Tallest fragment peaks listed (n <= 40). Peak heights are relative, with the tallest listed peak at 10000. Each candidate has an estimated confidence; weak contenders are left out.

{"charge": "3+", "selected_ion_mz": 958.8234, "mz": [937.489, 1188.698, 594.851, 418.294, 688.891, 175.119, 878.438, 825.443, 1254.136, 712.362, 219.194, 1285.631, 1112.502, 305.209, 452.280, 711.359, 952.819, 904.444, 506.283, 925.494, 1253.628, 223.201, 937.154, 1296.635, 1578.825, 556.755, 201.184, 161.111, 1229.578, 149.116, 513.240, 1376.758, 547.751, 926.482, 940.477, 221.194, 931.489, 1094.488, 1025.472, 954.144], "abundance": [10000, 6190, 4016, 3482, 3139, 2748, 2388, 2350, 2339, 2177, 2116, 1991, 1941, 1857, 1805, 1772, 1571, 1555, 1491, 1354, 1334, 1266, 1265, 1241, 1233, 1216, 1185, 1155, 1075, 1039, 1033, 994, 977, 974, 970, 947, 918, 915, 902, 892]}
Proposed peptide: [+304.2054]-LSEEDM[+15.9949]SLASDSTPAANK[+304.2054]IDR (0.90)
Error: -1.9 ppm
Matched intensity: 60%
Bond coverage: 9 of 20
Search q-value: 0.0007
Protein match: Uncharacterized protein (PTTT1_LOCUS12423, A0A8J9SS20)
Location: 326-346
Protein's organism: Phaeodactylum tricornutum
Peak assignments: y1 at 175.119 | whole tag at 305.209 | b1 at 418.294 | y8++ at 594.851 | y10++ at 688.891 | y13++ at 825.443 | b5 at 878.438 | y15++ at 925.494 | parent-CH4SO+++ at 937.489 | parent-H2O+++ at 952.819 | b6 at 1025.472 | b7-H2O at 1094.488 | b7 at 1112.502 | y8 at 1188.698 | b9 at 1296.635 | y10 at 1376.758 | y12 at 1578.825

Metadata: Taxonomy: Phaeodactylum tricornutum. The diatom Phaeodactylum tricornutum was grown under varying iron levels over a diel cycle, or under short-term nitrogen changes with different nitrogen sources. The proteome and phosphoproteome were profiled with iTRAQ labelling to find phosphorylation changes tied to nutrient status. Sample conditions: material: cells. Cleavage enzyme: trypsin. Spectra were acquired on LTQ Orbitrap Velos.